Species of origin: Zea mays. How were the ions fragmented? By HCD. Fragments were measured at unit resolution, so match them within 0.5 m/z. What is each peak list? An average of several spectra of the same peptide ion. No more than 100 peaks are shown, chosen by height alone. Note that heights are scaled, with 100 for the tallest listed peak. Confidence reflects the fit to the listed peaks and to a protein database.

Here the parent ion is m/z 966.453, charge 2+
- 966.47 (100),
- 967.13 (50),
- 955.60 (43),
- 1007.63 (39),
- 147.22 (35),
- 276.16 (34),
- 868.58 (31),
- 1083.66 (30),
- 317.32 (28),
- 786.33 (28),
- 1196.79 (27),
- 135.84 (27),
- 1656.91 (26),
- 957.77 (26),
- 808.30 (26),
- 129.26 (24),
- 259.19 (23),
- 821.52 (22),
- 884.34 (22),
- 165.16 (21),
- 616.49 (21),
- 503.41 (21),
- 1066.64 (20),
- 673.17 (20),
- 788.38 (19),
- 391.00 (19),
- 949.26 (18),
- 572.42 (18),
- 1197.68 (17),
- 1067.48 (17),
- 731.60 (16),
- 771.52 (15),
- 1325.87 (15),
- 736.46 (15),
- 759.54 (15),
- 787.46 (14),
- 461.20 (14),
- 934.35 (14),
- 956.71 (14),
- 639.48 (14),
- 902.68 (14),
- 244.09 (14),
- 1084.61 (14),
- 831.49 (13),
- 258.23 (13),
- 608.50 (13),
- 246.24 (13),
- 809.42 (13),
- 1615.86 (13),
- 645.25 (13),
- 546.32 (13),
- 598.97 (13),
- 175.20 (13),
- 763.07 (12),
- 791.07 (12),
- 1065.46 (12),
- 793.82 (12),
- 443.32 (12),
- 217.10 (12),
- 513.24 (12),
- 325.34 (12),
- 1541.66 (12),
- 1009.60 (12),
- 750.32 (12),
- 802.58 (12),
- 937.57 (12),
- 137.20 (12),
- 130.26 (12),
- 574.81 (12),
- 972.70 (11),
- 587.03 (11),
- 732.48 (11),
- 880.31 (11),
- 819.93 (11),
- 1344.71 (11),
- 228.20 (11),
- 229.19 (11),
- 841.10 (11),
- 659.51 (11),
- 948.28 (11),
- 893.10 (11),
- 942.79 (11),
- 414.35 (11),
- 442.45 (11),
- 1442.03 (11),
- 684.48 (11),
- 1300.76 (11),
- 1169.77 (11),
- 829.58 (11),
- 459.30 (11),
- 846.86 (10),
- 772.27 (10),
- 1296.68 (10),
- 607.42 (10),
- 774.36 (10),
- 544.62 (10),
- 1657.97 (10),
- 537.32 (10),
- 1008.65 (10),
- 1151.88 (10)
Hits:
1. FQDSEELQSHDLADAVK	0.99
Chemical formula: C82H126N22O32
Explained intensity: 37%
Assignments: 129.26 is y_1-H2O, 147.22 is y_1, 228.20 is y_2-H2O, 246.24 is y_2, 258.23 is b_2-H2O, 259.19 is b_2-NH3, 276.16 is b_2, 317.32 is y_3, 414.35 is y_4-H2O, 503.41 is y_5, 598.97 is y_11++, 607.42 is b_5, 616.49 is y_6, 731.60 is y_7, 736.46 is b_6, 771.52 is y_14++, 821.52 is a_7, 831.49 is b_7-H2O, 868.58 is y_8, 893.10 is y_16++, 937.57 is y_9-H2O, 955.60 is y_9, 956.71 is y_9 M+1, 957.77 is precursor-H2O++, 1083.66 is y_10, 1084.61 is y_10 M+1, 1196.79 is y_11, 1197.68 is y_11 M+1, 1325.87 is y_12, 1615.86 is b_14, 1656.91 is y_15, 1657.97 is y_15 M+1